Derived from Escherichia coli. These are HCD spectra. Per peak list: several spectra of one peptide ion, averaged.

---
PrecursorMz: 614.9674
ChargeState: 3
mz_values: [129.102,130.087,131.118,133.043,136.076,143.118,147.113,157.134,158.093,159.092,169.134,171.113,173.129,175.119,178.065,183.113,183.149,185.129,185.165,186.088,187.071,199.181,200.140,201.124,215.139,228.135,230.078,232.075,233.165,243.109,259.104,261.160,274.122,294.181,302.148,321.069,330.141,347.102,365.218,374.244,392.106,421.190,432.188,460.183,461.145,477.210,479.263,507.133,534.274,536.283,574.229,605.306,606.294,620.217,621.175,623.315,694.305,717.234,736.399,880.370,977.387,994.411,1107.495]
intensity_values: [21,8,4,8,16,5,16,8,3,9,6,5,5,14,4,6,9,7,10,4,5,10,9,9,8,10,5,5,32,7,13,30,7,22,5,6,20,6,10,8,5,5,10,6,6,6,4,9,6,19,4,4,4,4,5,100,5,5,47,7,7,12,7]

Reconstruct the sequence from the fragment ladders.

Charge 3+ and m/z 614.9674 put the neutral mass of the precursor at 1841.880 Da.

Here is the y series, read from the C-terminus and starting from water plus a proton (19.018):
y1 147.113: +128.095 = K
y2 294.181: +147.068 = F
y3 365.218: +71.037 = A
y4 479.263: +114.045 = N
y5 536.283: +57.020 = G
y6 623.315: +87.032 = S
y7 736.399: +113.084 = L/I
What remains between the final y ion and the whole peptide (MH+)? 1106.49 = an unread stretch

b series, reading in from the N-terminus, initial value a proton (1.007):
b2 261.160: +260.153 = perhaps F + L/I (order unknown)
b3 374.244: +113.084 = L/I
b(n) 534.274: +160.030 = perhaps C + G (order unknown)
b(n) 694.305: +160.031 = perhaps C + G (order unknown)
b(n) 880.370: +186.065 = perhaps W, or A + D, or E + G (order unknown)
b(n) 994.411: +114.041 = N
b(n) 1107.495: +113.084 = L/I

Sequence with mass gaps: [gap 260.153]L[gap 160.030][gap 160.031][gap 186.065]NLLSGNAFK. L stands for leucine or isoleucine, which have the same mass.

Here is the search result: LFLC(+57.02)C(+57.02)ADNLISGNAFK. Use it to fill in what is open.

Gap 260.153 -> LF (260.152)
Gap 160.030 -> C(+57.02) (160.031)
Gap 160.031 -> C(+57.02) (160.031)
Gap 186.065 -> AD (186.064)
Calculated mass 1841.880 Da; observed 1841.880 Da.

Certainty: confident
Interpreted peaks: y1-H2O = 129.102; y1-NH3 = 130.087; imm. C(cam) = 133.043; y1 = 147.113; internal NA-CO = 158.093; internal IS-CO = 173.129; y3++ = 183.113; internal NA = 186.088; internal AD = 187.071; internal NL-CO = 200.140; internal IS = 201.124; internal NL = 228.135; internal DN = 230.078; internal C(+57.02)A = 232.075; a2 = 233.165; internal GNA = 243.109; internal SGN = 259.104; b2 = 261.160; internal LC(+57.02) = 274.122; y2 = 294.181; internal C(+57.02)C(+57.02) = 321.069; internal SGNA = 330.141; internal C(+57.02)AD = 347.102; y3 = 365.218; b3 = 374.244; internal C(+57.02)C(+57.02)A = 392.106; internal FLC(+57.02) = 421.190; internal C(+57.02)ADN = 461.145; y4 = 479.263; internal C(+57.02)C(+57.02)AD = 507.133; b4 = 534.274; y5 = 536.283; y6-H2O = 605.306; y6-NH3 = 606.294; y6 = 623.315; b5 = 694.305; y7 = 736.399; b7 = 880.370; b8-NH3 = 977.387; b8 = 994.411; b9 = 1107.495